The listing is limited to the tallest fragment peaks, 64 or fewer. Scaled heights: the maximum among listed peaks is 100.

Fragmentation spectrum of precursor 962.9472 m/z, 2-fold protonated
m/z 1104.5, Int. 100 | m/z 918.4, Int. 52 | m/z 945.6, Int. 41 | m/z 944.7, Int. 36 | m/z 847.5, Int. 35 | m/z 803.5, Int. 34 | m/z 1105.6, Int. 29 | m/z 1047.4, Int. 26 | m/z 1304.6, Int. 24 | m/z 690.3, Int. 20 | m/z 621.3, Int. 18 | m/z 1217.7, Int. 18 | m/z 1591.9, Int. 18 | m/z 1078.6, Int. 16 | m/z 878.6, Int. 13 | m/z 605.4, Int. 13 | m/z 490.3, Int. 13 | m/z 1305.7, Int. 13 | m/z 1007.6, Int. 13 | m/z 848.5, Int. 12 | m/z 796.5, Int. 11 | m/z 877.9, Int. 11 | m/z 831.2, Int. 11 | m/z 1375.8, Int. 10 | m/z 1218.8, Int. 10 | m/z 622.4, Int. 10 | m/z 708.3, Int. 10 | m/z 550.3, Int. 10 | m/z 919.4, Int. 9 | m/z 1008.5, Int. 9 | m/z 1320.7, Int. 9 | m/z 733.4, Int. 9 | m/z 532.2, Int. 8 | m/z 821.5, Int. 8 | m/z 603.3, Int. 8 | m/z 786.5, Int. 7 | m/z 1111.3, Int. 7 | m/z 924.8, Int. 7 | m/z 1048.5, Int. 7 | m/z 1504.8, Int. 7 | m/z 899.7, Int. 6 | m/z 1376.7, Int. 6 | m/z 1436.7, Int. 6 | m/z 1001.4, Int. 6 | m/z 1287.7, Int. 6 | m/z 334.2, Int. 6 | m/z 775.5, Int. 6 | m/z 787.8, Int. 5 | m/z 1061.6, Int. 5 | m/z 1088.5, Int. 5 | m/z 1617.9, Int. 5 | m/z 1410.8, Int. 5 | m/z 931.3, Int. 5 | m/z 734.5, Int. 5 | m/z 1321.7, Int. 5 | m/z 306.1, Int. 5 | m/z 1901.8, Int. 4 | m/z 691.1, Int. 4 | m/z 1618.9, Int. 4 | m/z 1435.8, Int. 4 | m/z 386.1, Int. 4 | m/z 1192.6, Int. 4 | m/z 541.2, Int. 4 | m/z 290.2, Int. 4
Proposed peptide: [Carbamidomethyl]-YLSEASLGEANQDSIDR (0.65)
Measured neutral mass: 1923.880 Da
What each peak is: 290.2 y2, 306.1 a2, 334.2 b2, 386.1 y3-NH3, 490.3 y4, 532.2 b4-H2O, 550.3 b4, 603.3 b5-H2O, 605.4 y5, 621.3 b5, 622.4 b5 M+1, 690.3 b6-H2O, 708.3 b6, 733.4 y6, 734.5 y6 M+1, 796.5 y15²⁺, 803.5 b7-H2O, 821.5 b7, 847.5 y7, 848.5 y7 M+1, 878.6 b8, 918.4 y8, 919.4 y8 M+1, 1007.6 b9, 1008.5 b9 M+1, 1047.4 y9, 1048.5 y9 M+1, 1061.6 b10-NH3, 1078.6 b10, 1104.5 y10, 1105.6 y10 M+1, 1192.6 b11, 1217.7 y11, 1218.8 y11 M+1, 1287.7 y12-NH3, 1304.6 y12, 1305.7 y12 M+1, 1320.7 b12, 1321.7 b12 M+1, 1375.8 y13, 1376.7 y13 M+1, 1435.8 b13, 1591.9 y15, 1617.9 b15-H2O

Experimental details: The sample under study is from Populus tremula x Populus alba. Experimental condition: strain: INRA 717-1B4; material: leaf; extract: chitin bead affinity pull-down, SDS-PAGE gel slice in-gel tryptic digest. Digested with trypsin. The measurements were made on LTQ Orbitrap Velos. Expect fragment mass errors of up to 0.5 m/z.